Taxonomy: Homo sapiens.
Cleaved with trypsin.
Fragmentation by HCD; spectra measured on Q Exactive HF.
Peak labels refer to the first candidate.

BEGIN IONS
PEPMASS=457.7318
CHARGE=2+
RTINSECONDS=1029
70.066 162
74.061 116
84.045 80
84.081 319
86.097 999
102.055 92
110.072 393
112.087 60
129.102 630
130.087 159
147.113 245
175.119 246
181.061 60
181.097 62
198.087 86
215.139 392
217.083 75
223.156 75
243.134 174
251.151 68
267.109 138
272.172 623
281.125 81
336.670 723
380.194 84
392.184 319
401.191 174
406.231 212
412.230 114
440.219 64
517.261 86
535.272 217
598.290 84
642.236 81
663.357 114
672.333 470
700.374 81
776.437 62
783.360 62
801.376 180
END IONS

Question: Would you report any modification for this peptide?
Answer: No modification to report.

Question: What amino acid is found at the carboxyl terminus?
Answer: Lysine, written K.

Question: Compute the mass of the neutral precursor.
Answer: The value is 913.449 Da, the product of (m/z − 1.00728) and 2.

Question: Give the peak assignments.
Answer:
86.097,immonium L/I
336.670,y(6)++
129.102,y(1)-H2O
672.333,y(6)
110.072,immonium H
215.139,a(2)
84.081,immonium K-NH3
392.184,y(7)-H2O++
147.113,y(1)
535.272,y(5)
406.231,y(4)
801.376,y(7)
243.134,b(2)
401.191,y(7)++
130.087,y(1)-NH3
267.109,internal-EH
74.061,immonium T
102.055,immonium E
517.261,y(5)-H2O
380.194,b(3)
84.045,immonium E-H2O
783.360,y(7)-H2O

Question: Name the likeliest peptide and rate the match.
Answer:
1) IEHETGTK [0.99]

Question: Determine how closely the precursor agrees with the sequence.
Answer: By calculation the m/z is 457.7325, which means an error of -1.6 ppm.

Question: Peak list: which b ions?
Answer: b2 and b3.

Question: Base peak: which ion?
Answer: m/z 86.097 is immonium L/I: the immonium ion of leucine or isoleucine.